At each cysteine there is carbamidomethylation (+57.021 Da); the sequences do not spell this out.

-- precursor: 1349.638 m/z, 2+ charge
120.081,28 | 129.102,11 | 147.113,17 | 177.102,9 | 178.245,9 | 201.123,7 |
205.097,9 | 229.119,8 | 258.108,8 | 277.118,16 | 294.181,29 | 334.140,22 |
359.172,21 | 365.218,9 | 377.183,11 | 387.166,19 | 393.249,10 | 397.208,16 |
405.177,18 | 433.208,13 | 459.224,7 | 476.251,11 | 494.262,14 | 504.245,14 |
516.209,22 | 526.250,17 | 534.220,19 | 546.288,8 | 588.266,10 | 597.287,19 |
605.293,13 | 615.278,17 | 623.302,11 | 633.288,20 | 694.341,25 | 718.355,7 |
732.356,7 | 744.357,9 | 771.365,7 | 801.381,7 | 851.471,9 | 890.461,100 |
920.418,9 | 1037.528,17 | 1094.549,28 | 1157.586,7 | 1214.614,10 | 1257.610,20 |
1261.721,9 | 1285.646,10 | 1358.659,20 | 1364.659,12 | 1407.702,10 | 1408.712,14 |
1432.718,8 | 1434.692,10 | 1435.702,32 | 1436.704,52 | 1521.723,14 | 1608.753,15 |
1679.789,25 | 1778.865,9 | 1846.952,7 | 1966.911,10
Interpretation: EAGFEVVGMVASYTYGFPVAEEAFK
Chance of being right: 0.99
Elemental formula: C126H180N26O38S | Share of listed intensity explained: 73% | Source protein: Orotate phosphoribosyltransferase (pyrE, A0A2G9IHA2) | Precursor neutral mass: 2697.261 Da | Order not fixed by the main ion series: E1-G3, G8-M9, P18-V19
Interpreted peaks: 120.081 (imm(F)), 129.102 (y1-18), 147.113 (y1), 177.102 (GF-28 internal), 201.123 (EV-28 internal), 205.097 (GF internal), 229.119 (EV internal), 258.108 (b3), 277.118 (FE internal), 294.181 (y2), 334.140 (GFE internal), 359.172 (GMVA internal), 365.218 (y3), 377.183 (a4), 387.166 (b4-18), 397.208 (PVAE internal), 405.177 (b4), 433.208 (GFEV internal), 476.251 (y4-18), 494.262 (y4), 516.209 (b5-18), 526.250 (PVAEE internal), 534.220 (b5), 597.287 (PVAEEA internal), 605.293 (y5-18), 615.278 (b6-18), 623.302 (y5), 633.288 (b6), 694.341 (y6), 732.356 (b7), 771.365 (b8-18), 890.461 (y8), 920.418 (b9), 1037.528 (y9), 1094.549 (y10), 1257.610 (y11), 1358.659 (y12), 1521.723 (y13), 1608.753 (y14), 1679.789 (y15), 1778.865 (y16), 1966.911 (y18)

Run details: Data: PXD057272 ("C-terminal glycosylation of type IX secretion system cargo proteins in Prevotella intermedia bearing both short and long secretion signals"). The sample was taken from Prevotella intermedia ATCC 25611 = DSM 20706. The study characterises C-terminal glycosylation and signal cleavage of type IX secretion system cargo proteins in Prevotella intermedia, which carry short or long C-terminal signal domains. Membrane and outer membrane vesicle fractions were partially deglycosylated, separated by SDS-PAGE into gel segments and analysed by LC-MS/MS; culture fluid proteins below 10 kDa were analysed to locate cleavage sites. Experimental condition: strain: ATCC 25611; medium: brain-heart infusion and tryptic soy broth with hemin, vitamin K and cysteine; time: 24 h growth. Digestion enzyme: trypsin. Instrument = Orbitrap Fusion Lumos.